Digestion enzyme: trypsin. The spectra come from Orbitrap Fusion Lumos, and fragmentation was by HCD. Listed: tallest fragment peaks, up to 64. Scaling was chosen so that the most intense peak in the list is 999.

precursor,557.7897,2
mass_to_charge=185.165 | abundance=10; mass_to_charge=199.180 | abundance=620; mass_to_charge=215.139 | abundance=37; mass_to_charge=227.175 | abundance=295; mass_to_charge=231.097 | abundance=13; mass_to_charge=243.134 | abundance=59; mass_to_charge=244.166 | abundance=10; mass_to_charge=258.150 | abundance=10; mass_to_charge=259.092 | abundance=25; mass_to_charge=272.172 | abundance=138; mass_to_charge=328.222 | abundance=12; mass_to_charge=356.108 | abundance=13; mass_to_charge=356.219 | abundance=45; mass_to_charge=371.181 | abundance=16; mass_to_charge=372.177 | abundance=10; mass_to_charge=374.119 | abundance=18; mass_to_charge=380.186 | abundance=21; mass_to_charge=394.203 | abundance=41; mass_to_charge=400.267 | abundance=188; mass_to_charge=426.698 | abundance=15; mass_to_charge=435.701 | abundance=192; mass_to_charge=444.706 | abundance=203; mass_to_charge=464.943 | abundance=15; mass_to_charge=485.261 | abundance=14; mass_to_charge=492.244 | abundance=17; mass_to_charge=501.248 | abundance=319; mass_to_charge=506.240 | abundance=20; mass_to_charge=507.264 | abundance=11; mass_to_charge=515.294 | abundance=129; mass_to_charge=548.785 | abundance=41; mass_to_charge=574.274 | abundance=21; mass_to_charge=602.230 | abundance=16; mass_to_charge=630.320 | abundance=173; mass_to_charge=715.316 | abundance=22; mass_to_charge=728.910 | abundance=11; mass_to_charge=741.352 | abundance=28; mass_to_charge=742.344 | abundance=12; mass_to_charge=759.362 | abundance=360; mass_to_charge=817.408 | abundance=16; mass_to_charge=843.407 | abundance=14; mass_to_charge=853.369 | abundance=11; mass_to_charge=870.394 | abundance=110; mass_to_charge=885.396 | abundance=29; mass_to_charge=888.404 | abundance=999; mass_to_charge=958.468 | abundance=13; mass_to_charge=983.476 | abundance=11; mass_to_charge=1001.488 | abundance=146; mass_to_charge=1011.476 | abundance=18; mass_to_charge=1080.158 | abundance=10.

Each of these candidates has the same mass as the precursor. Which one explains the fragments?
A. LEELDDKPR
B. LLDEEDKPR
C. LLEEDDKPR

Choose C, LLEEDDKPR.

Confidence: near certain
Ion assignments: 199.180 -> a2 | 215.139 -> internal-LE-CO | 227.175 -> b2 | 231.097 -> internal-EE-CO | 243.134 -> internal-LE | 258.150 -> y4^2 | 259.092 -> internal-EE | 272.172 -> y2 | 328.222 -> a3 | 356.108 -> internal-EED-H2O | 356.219 -> b3 | 371.181 -> y6-H2O^2 | 372.177 -> internal-LEE | 374.119 -> internal-EED | 380.186 -> y6^2 | 400.267 -> y3 | 435.701 -> y7-H2O^2 | 444.706 -> y7^2 | 485.261 -> b4 | 492.244 -> y8-H2O^2 | 501.248 -> y8^2 | 515.294 -> y4 | 548.785 -> precursor-H2O^2 | 630.320 -> y5 | 715.316 -> b6 | 741.352 -> y6-H2O | 759.362 -> y6 | 843.407 -> b7 | 870.394 -> y7-H2O | 888.404 -> y7 | 983.476 -> y8-H2O | 1001.488 -> y8